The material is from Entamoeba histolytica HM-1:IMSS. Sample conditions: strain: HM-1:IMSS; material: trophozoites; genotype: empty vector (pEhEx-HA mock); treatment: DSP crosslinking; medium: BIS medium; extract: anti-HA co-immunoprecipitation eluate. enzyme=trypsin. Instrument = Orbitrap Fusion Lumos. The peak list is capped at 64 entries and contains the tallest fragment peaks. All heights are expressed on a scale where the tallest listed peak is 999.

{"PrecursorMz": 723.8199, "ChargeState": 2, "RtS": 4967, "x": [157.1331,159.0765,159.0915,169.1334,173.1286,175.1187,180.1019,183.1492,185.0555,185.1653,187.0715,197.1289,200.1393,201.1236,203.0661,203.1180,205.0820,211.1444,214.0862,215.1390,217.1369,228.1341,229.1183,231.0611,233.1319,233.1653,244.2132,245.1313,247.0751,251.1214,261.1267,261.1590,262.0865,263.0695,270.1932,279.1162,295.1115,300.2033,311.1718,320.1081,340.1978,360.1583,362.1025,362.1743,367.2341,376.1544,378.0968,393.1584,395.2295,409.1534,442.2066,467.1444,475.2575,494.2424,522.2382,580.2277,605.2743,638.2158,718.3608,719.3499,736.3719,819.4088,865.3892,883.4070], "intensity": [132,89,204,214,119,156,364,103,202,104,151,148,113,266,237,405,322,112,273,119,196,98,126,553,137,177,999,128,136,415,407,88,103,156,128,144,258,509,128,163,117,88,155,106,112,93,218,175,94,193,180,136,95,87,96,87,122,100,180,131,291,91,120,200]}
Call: FM(+15.99)NLTLM(+15.99)LMDDA (65%) or FM(+15.99)NLTLMLM(+15.99)DDA (35%)
From protein: Grainin 1 (EHI_167300, C4MAF9)
Protein positions: 204-215
Taxon: Entamoeba histolytica
Annotation for the first candidate:
- y2+, 205.0820
- y3+, 320.1081
- b2+, 295.1115
- b3+, 409.1534
- b4+, 522.2382
- b6+, 736.3719
- b7+, 883.4070
- y2-H2O+, 187.0715
- b5-H2O+, 605.2743
- b6-H2O+, 718.3608
- b6-NH3+, 719.3499
- b7-CH4SO+, 819.4088
- b7-H2O+, 865.3892
- a4+, 494.2424